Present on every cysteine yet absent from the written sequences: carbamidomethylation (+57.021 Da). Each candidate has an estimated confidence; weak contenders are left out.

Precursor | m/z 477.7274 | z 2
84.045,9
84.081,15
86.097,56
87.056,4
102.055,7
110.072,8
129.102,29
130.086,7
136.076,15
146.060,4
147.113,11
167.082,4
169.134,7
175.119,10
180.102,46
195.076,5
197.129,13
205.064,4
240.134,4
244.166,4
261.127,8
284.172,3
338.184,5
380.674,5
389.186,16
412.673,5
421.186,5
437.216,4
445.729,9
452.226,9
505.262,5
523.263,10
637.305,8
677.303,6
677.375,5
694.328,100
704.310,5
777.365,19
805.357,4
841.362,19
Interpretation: LM[Oxidation]GNANYR - high
Molecular formula: C39H63N13O13S | Precursor mass error: +1.4 ppm | Matched intensity: 63%
Fragment annotation: 175.119 (y1) | 338.184 (y2) | 452.226 (y3) | 523.263 (y4) | 637.305 (y5) | 694.328 (y6) | 841.362 (y7) | 421.186 (y7^2) | 261.127 (b2) | 677.303 (y6-17) | 777.365 (y7-64) | 389.186 (y7-64^2) | 412.673 (y7-17^2) | 197.129 (b2-64) | 445.729 (precursor-64^2) | 205.064 (int M[Oxidation]G) | 86.097 (imm L/I) | 87.056 (imm N) | 136.076 (imm Y)

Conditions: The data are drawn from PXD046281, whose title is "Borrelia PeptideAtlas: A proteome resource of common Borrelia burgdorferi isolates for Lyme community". The biological material was derived from Borreliella burgdorferi. Conditions of this sample: run type: fraction series; strain: B31-5A4; extract: total proteome, high pH reversed-phase fractionation; fraction: fraction 3.